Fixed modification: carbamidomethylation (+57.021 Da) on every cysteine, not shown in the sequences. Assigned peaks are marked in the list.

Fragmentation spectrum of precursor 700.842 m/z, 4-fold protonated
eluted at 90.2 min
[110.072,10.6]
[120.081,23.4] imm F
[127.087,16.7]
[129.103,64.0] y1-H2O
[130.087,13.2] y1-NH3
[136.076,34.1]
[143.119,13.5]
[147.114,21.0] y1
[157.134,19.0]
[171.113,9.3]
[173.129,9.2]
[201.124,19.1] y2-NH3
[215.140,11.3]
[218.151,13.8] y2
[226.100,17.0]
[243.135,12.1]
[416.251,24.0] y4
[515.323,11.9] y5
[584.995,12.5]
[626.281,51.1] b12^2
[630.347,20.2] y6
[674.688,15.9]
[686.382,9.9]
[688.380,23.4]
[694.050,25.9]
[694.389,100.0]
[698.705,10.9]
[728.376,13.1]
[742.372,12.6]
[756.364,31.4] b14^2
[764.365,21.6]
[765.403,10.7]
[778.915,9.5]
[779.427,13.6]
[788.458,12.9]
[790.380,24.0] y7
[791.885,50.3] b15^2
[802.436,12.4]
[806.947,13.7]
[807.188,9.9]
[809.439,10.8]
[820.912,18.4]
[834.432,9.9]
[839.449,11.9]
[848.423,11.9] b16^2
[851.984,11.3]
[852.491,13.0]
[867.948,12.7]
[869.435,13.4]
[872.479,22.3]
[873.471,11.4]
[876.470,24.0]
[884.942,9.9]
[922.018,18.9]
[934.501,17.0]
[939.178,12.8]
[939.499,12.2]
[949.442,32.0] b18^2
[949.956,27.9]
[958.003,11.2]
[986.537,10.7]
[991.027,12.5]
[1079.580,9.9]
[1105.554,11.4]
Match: ARGADRMSSFGDFIALSDICDVPTAK
Match confidence: fairly confident
Mods: only the fixed ones | Chemical formula: C119H190N34O40S2 | Calculated mass: 2799.3320 Da | Intensity explained: 34% | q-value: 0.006 | Residues the ladder does not order: A1-D12, F13-I14, S17-D18, P23-T24

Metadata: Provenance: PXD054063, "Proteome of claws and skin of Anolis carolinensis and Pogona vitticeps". Species in the dataset: Anolis carolinensis and Pogona vitticeps. Proteins were cut into peptides with trypsin. Acquired on Orbitrap Exploris 480 with HCD.